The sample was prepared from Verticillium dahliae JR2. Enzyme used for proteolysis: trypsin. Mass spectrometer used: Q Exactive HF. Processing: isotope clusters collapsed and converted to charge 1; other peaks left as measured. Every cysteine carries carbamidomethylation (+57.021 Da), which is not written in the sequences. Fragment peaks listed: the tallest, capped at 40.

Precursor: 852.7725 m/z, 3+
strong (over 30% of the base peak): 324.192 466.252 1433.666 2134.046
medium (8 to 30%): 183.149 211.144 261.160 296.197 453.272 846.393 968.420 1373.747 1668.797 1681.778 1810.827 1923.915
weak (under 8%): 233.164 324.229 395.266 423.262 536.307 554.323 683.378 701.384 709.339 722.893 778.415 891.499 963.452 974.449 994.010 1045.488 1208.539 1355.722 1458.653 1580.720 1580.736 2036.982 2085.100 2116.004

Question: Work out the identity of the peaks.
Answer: 466.252 (y4); 709.339 (y6); 846.393 (y7); 974.449 (y8); 1045.488 (y9); 1208.539 (y10); 1433.666 (y12); 1580.736 (y13); 1681.778 (y14); 1810.827 (y15); 1923.915 (y16); 2036.982 (y17); 2134.046 (y18); 324.192 (b3); 423.262 (b4); 2116.004 (y18-H2O); 296.197 (a3); 395.266 (a4); 183.149 (int(PL-CO)); 211.144 (int(PL)); 324.229 (int(PLL)); 453.272 (int(PLLE)); 701.384 (int(PLLETF))

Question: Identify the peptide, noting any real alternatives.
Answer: (pyro)-QVIVPLLETFPQYAQHQDPGHR (confidence 99%)

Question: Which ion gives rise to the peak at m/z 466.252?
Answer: At m/z 466.252: y4, corresponding to the last 4 residues (PGHR), charge 1+.

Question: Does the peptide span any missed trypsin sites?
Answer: There are none.